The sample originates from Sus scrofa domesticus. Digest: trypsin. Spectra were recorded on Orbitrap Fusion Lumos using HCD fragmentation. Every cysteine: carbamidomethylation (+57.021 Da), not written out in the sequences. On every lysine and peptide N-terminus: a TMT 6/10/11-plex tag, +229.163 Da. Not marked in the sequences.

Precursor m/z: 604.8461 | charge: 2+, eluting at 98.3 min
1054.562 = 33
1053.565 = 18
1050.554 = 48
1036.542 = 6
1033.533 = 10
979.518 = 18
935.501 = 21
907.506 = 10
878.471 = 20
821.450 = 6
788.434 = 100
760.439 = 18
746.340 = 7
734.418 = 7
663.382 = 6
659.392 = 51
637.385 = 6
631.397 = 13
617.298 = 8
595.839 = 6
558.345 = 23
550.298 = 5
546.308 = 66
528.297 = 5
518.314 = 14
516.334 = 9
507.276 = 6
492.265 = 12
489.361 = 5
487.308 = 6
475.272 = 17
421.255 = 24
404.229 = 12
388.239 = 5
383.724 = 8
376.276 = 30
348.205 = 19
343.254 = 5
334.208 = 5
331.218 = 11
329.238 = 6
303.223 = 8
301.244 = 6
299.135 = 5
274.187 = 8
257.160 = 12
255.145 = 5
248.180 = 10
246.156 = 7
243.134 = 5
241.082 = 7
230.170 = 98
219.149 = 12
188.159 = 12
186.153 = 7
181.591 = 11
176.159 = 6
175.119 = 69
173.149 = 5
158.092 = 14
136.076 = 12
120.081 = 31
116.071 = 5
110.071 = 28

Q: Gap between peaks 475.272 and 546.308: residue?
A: Gap 71.036: alanine (A), residue mass 71.037.

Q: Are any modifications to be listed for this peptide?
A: The answer is no.

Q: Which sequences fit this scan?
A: TGSALEFVR
Match confidence: 99%
Other candidates: -

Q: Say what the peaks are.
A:
* 788.43 = b6
* 230.17 = intact tag
* 175.12 = y1
* 546.31 = b4
* 659.39 = b5
* 120.08 = imm. F
* 421.26 = y3
* 935.50 = b7
* 878.47 = y8
* 760.44 = a6
* 475.27 = b3
* 158.09 = y1-NH3
* 518.31 = a4
* 631.40 = a5
* 257.16 = y2-NH3
* 404.23 = y3-NH3
* 331.22 = b1
* 907.51 = a7
* 303.22 = a1
* 274.19 = y2
* 734.42 = y6
* 663.38 = y5
* 821.45 = y7
* 595.84 = p-H2O++
* 550.30 = y4
* 388.24 = b2
* 243.13 = internal LE
* 528.30 = b4-H2O

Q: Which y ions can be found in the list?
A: y1, y2, y3, y4, y5, y6, y7 and y8.